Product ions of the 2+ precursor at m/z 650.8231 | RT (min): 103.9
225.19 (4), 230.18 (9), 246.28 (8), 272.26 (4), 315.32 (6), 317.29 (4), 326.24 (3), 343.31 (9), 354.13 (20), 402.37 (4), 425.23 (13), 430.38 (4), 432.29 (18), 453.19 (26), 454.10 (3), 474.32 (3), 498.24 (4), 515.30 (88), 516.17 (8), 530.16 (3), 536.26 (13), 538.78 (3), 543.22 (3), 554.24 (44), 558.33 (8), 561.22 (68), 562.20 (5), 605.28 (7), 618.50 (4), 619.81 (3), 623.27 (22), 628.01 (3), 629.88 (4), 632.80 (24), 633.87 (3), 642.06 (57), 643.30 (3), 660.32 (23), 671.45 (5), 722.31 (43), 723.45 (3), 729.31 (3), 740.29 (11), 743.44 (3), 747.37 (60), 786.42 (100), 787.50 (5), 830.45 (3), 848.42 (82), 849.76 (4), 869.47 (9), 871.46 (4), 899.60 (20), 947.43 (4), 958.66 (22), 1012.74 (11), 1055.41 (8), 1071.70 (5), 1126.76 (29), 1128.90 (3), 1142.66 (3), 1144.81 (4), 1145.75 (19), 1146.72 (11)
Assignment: [Acetyl]-TEEISAIDQPR
Match confidence: very likely, 85%
Next best: something else [long shot, 15%]
Molecular formula: C54H89N15O22
Calculated monoisotopic mass: 1299.6307 Da
Intensity explained: 27%
Cleavages seen: 3 of 10
Protein's organism: Paratrimastix pyriformis
Assigned peaks: 272.26 y2; 515.30 y4 or b4; 642.06 prec-H2O^2; 786.42 y7; 787.50 y7 13C; 899.60 y8

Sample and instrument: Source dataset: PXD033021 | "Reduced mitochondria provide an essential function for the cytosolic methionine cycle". The sample is from Paratrimastix pyriformis. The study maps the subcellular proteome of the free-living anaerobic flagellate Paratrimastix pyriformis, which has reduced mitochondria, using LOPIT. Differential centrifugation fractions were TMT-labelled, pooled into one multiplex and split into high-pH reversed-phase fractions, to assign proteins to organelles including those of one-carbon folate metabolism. Proteolysis was carried out with trypsin. Acquired on Orbitrap Fusion with CID. MS2 resolution: low (0.5 m/z tolerance).